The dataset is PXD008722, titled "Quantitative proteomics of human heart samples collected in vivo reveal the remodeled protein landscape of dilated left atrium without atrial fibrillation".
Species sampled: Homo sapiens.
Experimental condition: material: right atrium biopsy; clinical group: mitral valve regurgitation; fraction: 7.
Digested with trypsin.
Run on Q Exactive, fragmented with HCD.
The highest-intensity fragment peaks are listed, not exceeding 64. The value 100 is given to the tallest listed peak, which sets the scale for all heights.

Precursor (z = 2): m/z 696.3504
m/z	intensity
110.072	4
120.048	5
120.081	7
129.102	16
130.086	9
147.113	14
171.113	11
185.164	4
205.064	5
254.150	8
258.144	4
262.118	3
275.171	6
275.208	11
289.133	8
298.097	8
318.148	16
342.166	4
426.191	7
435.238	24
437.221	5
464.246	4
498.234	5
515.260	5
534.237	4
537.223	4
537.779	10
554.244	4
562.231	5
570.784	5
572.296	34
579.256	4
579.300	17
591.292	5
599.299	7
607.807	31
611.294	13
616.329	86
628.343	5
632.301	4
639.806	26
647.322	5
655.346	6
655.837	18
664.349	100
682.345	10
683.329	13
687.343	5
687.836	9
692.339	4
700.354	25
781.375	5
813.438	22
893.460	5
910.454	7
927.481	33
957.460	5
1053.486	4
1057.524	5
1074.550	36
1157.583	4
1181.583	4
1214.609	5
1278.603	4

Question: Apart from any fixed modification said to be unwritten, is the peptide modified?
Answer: Modified: yes (oxidation on M3 and carbamidomethylation on C9).

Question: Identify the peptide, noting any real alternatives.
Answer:
* LGM[+15.9949]FNIQHC[+57.0215]KK, 99%

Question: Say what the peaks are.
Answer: 147.11 [y1], 275.21 [y2], 435.24 [y3], 572.30 [y4], 700.35 [y5], 813.44 [y6], 927.48 [y7], 464.25 [y7++], 1074.55 [y8], 537.78 [y8++], 611.29 [y9++], 1278.60 [y10], 639.81 [y10++], 171.11 [b2], 318.15 [b3], 579.26 [b5], 692.34 [b6], 957.46 [b8], 129.10 [y1-H2O], 130.09 [y1-NH3], 683.33 [y5-NH3], 342.17 [y5-NH3++], 910.45 [y7-NH3], 1057.52 [y8-NH3], 1157.58 [y9-CH4SO], 579.30 [y9-CH4SO++], 1214.61 [y10-CH4SO], 607.81 [y10-CH4SO++], 254.15 [b3-CH4SO], 515.26 [b5-CH4SO], 562.23 [b5-NH3], 628.34 [b6-CH4SO], 893.46 [b8-CH4SO], 1053.49 [b9-CH4SO], 1181.58 [b10-CH4SO], 664.35 [a6], 687.34 [parent-H2O++], 687.84 [parent-NH3++], 205.06 [internal GM[+15.9949]], 262.12 [internal FN], 289.13 [internal C[+57.0215]K], 298.10 [internal HC[+57.0215]], 426.19 [internal HC[+57.0215]K], 110.07 [imm H], 120.08 [imm F]

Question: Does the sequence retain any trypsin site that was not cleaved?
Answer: 1 missed: after K10.